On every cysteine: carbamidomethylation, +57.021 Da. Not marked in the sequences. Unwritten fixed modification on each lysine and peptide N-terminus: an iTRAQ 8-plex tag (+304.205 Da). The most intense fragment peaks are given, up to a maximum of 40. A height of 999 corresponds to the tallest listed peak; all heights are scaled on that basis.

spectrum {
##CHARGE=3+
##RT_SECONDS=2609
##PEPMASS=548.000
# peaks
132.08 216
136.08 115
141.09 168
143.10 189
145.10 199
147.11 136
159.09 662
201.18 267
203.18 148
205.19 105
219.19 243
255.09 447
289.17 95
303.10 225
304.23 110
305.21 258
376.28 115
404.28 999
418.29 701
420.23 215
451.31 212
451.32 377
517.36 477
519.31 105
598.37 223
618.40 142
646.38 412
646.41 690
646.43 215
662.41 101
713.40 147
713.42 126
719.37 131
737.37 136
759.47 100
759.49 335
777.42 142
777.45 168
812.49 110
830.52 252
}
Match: VIELAVDFK (prob. 0.99)
Mods: only the fixed ones | Formula: C63[13C]14H128N16[15N]2O20 | Monoisotopic mass: 1640.9963 Da | Bond coverage: 8 of 8 | Measured neutral mass: 1640.978 Da
Ion assignments:
ion	m/z
y1 +K	451.32
y2 +F	598.37
y3 +D	713.42
y4 +V	812.49
b1 +V	404.28
b2 +I	517.36
b3 +E	646.41
b4 +L	759.49
b5 +A	830.52
a3	618.40

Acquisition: Species sampled: Arachis hypogaea. enzyme=trypsin. Which instrument? TripleTOF 5600.